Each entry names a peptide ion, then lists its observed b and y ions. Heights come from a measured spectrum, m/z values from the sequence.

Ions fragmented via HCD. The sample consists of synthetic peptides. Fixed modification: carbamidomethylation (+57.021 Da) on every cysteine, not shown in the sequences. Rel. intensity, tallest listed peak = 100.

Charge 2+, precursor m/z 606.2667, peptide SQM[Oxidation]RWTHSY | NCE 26
* 182.081   9% y(1)
* 216.098   8% b(2)
* 269.113   27% y(2)
* 406.172   26% y(3)
* 472.214   73% b(7)++
* 498.721   4% y(7)++
* 507.220   9% y(4)
* 515.730   100% b(8)++
* 562.751   6% y(8)++
* 693.299   4% y(5)
* 705.314   11% b(5)
* 806.361   31% b(6)
* 943.420   28% b(7)
* 996.436   10% y(7)

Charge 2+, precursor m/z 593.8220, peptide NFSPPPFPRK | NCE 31
* 147.113   2% y(1)
* 262.119   53% b(2)
* 322.698   5% y(5)++
* 349.151   19% b(3)
* 371.224   35% y(6)++
* 400.267   4% y(3)
* 419.750   100% y(7)++
* 463.266   21% y(8)++
* 536.801   3% y(9)++
* 644.388   23% y(5)
* 741.441   42% y(6)
* 838.493   98% y(7)
* 925.525   48% y(8)

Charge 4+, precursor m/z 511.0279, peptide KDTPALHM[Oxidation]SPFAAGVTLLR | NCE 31
* 175.119   11% y(1)
* 244.129   2% b(2)
* 251.671   5% y(4)++
* 288.203   16% y(2)
* 301.205   3% y(5)++
* 345.177   2% b(3)
* 401.287   21% y(3)
* 455.726   3% b(8)++
* 499.242   24% b(9)++
* 502.335   100% y(4)
* 547.769   11% b(10)++
* 601.403   13% y(5)
* 621.303   43% b(11)++
* 656.821   50% b(12)++
* 658.425   44% y(6)
* 692.340   11% b(13)++
* 720.851   28% b(14)++
* 729.462   15% y(7)
* 763.410   3% b(7)
* 770.385   2% b(15)++
* 800.499   3% y(8)
* 997.477   2% b(9)

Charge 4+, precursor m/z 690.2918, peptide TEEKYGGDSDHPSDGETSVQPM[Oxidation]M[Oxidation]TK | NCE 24
* 231.098   3% b(2)
* 248.160   1% y(2)
* 320.146   17% y(5)++
* 360.140   1% b(3)
* 384.175   5% y(6)++
* 395.196   1% y(3)
* 433.709   4% y(7)++
* 477.225   2% y(8)++
* 542.231   2% y(4)
* 568.892   7% b(16)+++
* 602.575   2% b(17)+++
* 610.247   2% b(11)++
* 631.585   1% b(18)+++
* 639.284   100% y(5)
* 651.298   1% b(5)
* 759.803   3% b(14)++
* 767.343   22% y(6)
* 788.313   3% b(15)++
* 852.835   23% b(16)++
* 866.411   5% y(7)
* 880.368   1% b(8)
* 903.358   17% b(17)++
* 939.896   2% y(17)++
* 946.874   47% b(18)++
* 953.443   2% y(8)
* 996.409   20% b(19)++
* 997.409   10% y(18)++
* 1060.438   8% b(20)++
* 1219.486   2% b(11)

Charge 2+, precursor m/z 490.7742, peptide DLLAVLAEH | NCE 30
* 156.077   52% y(1)
* 229.118   100% b(2)
* 284.658   2% y(5)++
* 285.119   28% y(2)
* 342.202   41% b(3)
* 356.156   40% y(3)
* 376.719   3% y(7)++
* 413.239   24% b(4)
* 469.241   45% y(4)
* 512.308   3% b(5)
* 568.309   55% y(5)
* 639.346   82% y(6)
* 752.430   43% y(7)

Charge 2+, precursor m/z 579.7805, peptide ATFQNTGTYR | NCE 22
* 173.092   15% b(2)
* 175.119   10% y(1)
* 320.160   2% b(3)
* 338.182   9% y(2)
* 420.204   14% y(7)++
* 439.230   6% y(3)
* 448.219   13% b(4)
* 493.738   100% y(8)++
* 496.251   33% y(4)
* 544.262   15% y(9)++
* 562.262   24% b(5)
* 597.299   34% y(5)
* 663.310   7% b(6)
* 711.342   80% y(6)
* 821.379   3% b(8)
* 839.401   48% y(7)
* 986.469   34% y(8)